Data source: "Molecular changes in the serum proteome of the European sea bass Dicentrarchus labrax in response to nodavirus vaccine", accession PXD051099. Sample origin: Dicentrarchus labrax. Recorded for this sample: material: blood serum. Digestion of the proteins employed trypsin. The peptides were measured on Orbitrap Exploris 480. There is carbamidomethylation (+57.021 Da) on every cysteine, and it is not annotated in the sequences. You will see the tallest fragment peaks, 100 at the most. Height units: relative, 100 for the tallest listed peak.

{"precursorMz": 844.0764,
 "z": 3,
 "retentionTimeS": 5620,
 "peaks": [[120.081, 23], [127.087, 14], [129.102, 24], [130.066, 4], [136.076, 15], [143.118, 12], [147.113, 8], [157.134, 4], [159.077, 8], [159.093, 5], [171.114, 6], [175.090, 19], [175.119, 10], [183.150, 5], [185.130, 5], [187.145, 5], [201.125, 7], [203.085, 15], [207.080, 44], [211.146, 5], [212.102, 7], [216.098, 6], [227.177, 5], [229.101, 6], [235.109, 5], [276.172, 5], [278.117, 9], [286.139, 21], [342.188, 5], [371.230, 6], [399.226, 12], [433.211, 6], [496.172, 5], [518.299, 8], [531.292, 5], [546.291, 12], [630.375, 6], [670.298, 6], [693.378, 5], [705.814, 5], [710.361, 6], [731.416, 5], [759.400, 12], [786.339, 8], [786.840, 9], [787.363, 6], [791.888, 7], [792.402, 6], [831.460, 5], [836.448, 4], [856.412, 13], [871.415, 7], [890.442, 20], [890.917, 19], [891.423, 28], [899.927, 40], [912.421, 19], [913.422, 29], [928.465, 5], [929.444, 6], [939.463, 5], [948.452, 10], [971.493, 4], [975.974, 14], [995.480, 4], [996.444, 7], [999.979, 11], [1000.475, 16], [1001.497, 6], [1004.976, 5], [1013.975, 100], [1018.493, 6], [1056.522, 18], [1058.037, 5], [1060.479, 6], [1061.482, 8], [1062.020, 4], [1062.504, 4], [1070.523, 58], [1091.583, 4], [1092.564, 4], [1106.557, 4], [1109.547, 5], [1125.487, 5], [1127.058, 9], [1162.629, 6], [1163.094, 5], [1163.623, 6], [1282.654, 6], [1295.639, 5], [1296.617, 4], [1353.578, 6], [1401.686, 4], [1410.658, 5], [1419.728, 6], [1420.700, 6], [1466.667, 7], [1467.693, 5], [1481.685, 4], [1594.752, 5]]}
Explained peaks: y2 at 207.08; y3 at 278.12; y9 at 948.45; b2 at 171.11; b3 at 286.14; b4 at 399.23; b5 at 546.29; b7 at 731.42; b11 at 1282.65; b12 at 1419.73; b12++ at 710.36; b13++ at 791.89; b14++ at 856.41; b15++ at 899.93; b17++ at 1013.98; b18++ at 1070.52; b19++ at 1127.06; b12-H2O at 1401.69; b15-H2O++ at 890.92; b15-NH3++ at 891.42; b16-H2O++ at 939.46; b17-H2O++ at 1004.98; b18-NH3++ at 1062.02; a2 at 143.12; a4 at 371.23; a5 at 518.30; int(LA-CO) at 157.13; int(AM-CO) at 175.09; int(LA) at 185.13; int(AM) at 203.09; int(IL) at 227.18; int(PM) at 229.10; int(FK) at 276.17; int(PMI) at 342.19; F immonium at 120.08; Y immonium at 136.08
Candidate sequences:
1. GIDLFKGPQYYHYESPMILAMG | 0.99
PTMs: none
Calculated monoisotopic mass: 2529.2072 Da
Explained intensity: 54%
Bond coverage: 14 of 21
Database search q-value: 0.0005
Observed mass: 2529.207 Da
Specificity: one end was not made by the enzyme
Residues whose order the peaks leave open: G1-I2, K6-G7, P8-Y11, P16-M17, M21-G22